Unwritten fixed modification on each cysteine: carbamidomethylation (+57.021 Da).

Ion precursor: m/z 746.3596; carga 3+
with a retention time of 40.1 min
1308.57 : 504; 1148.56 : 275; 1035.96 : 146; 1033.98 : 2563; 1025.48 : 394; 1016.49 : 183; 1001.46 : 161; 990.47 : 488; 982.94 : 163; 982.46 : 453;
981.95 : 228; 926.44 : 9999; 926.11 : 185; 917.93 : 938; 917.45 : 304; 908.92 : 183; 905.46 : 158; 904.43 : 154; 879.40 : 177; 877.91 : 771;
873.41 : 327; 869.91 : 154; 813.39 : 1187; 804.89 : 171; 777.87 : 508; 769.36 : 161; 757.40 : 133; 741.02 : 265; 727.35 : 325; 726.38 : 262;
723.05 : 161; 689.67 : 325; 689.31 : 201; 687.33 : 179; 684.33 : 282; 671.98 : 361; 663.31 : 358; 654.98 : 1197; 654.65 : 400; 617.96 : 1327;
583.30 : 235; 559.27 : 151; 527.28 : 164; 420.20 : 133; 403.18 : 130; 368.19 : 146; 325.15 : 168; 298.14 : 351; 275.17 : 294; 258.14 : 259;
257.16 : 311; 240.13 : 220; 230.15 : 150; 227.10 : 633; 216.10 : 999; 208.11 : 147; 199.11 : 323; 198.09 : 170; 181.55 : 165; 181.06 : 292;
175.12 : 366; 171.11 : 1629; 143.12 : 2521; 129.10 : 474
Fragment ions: y(1) = 175.12; y(3) = 420.20; y(9)(2+) = 663.31; y(10)(2+) = 727.35; y(11)(2+) = 777.87; y(12)(2+) = 813.39; y(13)(2+) = 877.91; y(14)(2+) = 926.44; y(15)(2+) = 990.47; y(16)(2+) = 1033.98; b(2) = 171.11; b(3) = 258.14; y(3)-NH3 = 403.18; y(4)-NH3 = 559.27; y(5)-NH3 = 687.33; y(6)-NH3 = 873.41; y(7)-NH3 = 1001.46; y(9)-NH3 = 1308.57; y(11)-NH3(2+) = 769.36; y(12)-NH3(2+) = 804.89; y(14)-H2O(2+) = 917.45; y(14)-NH3(2+) = 917.93; y(15)-NH3(2+) = 981.95; y(16)-NH3(2+) = 1025.48; b(3)-H2O = 240.13; b(4)-H2O = 368.19; a(2) = 143.12; a(3) = 230.15; SQ-H2O internal = 198.09; PE-CO internal = 199.11; SQ internal = 216.10; PE internal = 227.10; PEA internal = 298.14; y(15)-NH3(2+) iso1 = 982.46
Plausible peptides: {"AVSQPEATKCFQWQRNMR": 0.99}
Calculated monoisotopic mass: 2236.0630 Da
Share of listed intensity explained: 76%
Backbone bonds with an ion: 10 of 17
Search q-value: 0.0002
Neutral mass: 2236.057 Da
Order not fixed by the main ion series: A1-V2, C10-R15, N16-M17

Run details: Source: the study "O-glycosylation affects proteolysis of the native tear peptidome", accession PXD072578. organism=Homo sapiens. Experimental condition: material: tear fluid; extract: endogenous peptides (10 kDa filtrate). Data were acquired on peptides that had not been treated with a protease. Precursors were fragmented using HCD; instrument: Orbitrap Eclipse.